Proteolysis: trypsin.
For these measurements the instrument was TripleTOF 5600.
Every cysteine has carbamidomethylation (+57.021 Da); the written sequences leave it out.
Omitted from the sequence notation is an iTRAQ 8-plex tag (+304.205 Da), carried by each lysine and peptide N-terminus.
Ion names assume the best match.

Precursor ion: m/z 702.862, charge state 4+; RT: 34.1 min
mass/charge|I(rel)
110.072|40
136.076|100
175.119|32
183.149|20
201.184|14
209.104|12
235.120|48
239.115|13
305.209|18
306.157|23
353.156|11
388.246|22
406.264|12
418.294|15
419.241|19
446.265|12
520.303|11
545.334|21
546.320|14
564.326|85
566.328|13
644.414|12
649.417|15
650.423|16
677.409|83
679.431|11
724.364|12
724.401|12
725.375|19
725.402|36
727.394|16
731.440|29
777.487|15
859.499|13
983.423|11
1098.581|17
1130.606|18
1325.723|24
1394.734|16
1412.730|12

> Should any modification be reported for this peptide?
No reportable modification.

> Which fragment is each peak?
ion	m/z
Imm-Y	136.08
y1	175.12
b1	406.26
y4	446.27
y5	545.33
y6	644.41
y7	731.44
y8	859.50
b6	1098.58
b8	1325.72
b9-H2O	1394.73
b9	1412.73

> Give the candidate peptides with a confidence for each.
TRPEFYLNSYMDQQSVVSAIR
Confidence: 99%

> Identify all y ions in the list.
y1, y4, y5, y6, y7 and y8.

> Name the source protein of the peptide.
Collagen type VI alpha 3 chain (COL6A3, A0ABI7X184), residues 870 to 890.

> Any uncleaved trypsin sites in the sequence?
None.

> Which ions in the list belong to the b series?
b1, b6, b8 and b9.